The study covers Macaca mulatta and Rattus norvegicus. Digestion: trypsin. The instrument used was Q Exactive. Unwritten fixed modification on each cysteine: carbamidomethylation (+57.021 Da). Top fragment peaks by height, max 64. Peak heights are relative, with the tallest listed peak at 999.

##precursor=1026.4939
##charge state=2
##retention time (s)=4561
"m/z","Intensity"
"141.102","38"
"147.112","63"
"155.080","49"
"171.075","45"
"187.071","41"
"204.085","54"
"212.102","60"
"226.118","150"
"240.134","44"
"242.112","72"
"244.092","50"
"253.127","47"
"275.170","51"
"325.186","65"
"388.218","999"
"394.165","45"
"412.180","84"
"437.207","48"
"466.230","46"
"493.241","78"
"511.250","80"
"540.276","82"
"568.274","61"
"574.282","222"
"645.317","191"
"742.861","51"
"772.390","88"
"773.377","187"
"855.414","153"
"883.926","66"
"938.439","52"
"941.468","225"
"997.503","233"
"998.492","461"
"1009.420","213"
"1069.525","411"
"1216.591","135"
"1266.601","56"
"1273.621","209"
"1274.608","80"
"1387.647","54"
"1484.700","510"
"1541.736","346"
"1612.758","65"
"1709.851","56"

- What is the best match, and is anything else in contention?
  GEVGPAGPNGFAGPAGSAGQ[Deamidated]PGAK [85%]

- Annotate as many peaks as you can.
  147.112 = y1, 155.080 = internal GP, 187.071 = b2, 212.102 = internal PN, 226.118 = internal GPA, 275.170 = y3, 325.186 = internal VGPA, 493.241 = b6-H2O, 511.250 = b6, 540.276 = a7, 568.274 = b7, 742.861 = y17(2+), 773.377 = y9, 855.414 = y20(2+), 883.926 = y21(2+), 941.468 = y11, 998.492 = y12, 1069.525 = y13, 1216.591 = y14, 1273.621 = y15, 1387.647 = y16, 1484.700 = y17, 1541.736 = y18, 1612.758 = y19, 1709.851 = y20

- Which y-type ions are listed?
  y1, y3, y9, y11, y12, y13, y14, y15, y16, y17, y18, y19, y20 and y21.

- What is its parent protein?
  Collagen alpha-2(I) chain (Col1a2, P02466, Rattus norvegicus), residues 721 to 744.